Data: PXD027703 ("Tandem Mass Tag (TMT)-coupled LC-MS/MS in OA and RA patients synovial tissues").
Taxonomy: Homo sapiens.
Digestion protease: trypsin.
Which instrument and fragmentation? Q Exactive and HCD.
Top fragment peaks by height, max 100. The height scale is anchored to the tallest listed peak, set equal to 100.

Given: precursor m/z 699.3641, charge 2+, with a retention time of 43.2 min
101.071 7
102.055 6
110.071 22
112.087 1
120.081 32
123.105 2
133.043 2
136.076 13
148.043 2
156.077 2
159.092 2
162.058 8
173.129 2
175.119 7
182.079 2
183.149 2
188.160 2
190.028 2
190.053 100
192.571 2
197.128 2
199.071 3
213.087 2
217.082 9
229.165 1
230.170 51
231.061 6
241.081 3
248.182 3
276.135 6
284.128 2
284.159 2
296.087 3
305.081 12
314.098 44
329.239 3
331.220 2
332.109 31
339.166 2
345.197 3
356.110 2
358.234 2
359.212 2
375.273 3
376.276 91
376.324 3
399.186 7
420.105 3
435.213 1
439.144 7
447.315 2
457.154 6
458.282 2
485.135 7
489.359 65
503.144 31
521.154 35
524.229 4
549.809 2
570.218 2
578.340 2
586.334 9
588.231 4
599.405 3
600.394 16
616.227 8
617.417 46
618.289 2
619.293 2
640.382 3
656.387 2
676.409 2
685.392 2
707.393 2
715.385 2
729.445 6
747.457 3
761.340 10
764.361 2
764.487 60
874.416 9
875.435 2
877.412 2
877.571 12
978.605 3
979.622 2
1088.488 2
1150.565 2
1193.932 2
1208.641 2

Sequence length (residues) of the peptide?
9 amino acid residues.

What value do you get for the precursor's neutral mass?
1396.714 Da, which is the difference m/z − 1.00728 multiplied by 2.

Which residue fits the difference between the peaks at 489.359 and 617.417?
Gap: 128.058 | Match: glutamine (Q) | Residue mass: 128.059

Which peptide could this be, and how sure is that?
{"(ac)-M(ox)DDTLFQLK(tmt)": "99%"}

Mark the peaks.
imm(Q) 101.07
imm(F) 120.08
a1 162.06
b1 190.05
internal-DT-H2O 199.07
internal-DT 217.08
intact tag 230.17
internal-DD 231.06
b2-CH4SO 241.08
internal-FQ 276.14
b2 305.08
internal-DDT-H2O 314.10
internal-DDT 332.11
b3-CH4SO 356.11
y1 376.28
b3 420.11
b4-CH4SO 457.15
y2 489.36
b4-H2O 503.14
b4 521.15
y3-H2O 599.41
y3-NH3 600.39
b5-H2O 616.23
y3 617.42
y4-NH3 747.46
y4 764.49
y5 877.57

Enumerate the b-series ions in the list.
b1, b2, b3 and b4.

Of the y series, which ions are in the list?
y1, y2, y3, y4 and y5.